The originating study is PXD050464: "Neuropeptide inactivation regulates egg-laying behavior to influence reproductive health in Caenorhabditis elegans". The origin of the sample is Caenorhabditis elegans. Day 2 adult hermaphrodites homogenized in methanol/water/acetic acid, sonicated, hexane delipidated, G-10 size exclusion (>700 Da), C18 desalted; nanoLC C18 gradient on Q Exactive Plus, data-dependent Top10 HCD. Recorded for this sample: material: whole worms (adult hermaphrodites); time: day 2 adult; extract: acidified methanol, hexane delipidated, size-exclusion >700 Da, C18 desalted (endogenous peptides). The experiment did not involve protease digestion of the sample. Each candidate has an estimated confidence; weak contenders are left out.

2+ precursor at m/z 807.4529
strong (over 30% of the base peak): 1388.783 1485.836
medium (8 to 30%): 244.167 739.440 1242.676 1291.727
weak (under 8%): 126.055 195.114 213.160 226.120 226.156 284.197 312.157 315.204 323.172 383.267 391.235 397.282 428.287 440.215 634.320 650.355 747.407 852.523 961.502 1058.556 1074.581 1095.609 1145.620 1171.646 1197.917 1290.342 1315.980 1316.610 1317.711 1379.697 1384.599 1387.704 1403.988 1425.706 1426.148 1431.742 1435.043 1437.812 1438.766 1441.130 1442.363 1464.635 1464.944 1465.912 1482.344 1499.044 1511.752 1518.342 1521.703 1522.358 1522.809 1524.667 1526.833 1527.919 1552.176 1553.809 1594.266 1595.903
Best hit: GAPPPVNEIPVDIAPK [confident]
Modifications: none | Formula: C74H120N18O22 | Calculated monoisotopic mass: 1612.8825 Da | Bonds covered: 9 of 15 | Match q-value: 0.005 | Observed mass: 1612.891 Da | Order taken from the database: G1-A2, P5-V6, N7-E8, P10-D12, P15-K16
Fragment annotation:
y2 +PK	244.167
y3 +A	315.204
y4 +I	428.287
y7 +PVD	739.440
y8 +I	852.523
y10 +NE	1095.609
y12 +PV	1291.727
y13 +P	1388.783
y14 +P	1485.836
b3 +GAP	226.120
b4 +P	323.172
y2-H2O	226.156
internal PP	195.114
internal PVD	312.157
internal PPPV	391.235
internal PVNE	440.215
internal PPPVNE	634.320
internal PPVNEI	650.355